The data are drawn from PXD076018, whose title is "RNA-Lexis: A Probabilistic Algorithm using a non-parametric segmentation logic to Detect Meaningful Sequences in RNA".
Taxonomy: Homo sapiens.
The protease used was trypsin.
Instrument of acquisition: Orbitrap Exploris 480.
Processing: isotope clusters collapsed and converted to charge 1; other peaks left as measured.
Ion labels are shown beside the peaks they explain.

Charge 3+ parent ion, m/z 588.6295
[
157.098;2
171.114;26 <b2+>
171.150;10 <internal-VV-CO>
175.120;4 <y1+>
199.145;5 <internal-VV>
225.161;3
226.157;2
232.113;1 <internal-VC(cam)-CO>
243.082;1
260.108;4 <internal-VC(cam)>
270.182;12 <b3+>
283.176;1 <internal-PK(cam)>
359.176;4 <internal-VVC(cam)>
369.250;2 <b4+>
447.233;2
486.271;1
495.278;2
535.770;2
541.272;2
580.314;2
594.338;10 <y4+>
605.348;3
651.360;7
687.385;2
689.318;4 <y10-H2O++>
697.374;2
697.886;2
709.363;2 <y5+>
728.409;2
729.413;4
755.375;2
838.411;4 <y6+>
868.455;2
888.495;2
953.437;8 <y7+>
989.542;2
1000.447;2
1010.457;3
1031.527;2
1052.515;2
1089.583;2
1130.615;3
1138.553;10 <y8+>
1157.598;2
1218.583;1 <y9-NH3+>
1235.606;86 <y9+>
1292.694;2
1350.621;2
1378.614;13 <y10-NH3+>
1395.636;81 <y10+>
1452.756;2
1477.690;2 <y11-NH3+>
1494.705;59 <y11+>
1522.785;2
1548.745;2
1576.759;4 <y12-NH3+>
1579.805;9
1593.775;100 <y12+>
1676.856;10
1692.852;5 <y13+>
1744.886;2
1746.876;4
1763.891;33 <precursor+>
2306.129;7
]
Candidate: AVVVC(cam)PK(cam)DEDYKQR [65%] / AVVVC(cam)PKD(cam)EDYKQR [5%] / other [30%]
Positional isomers that this scan does not fully resolve.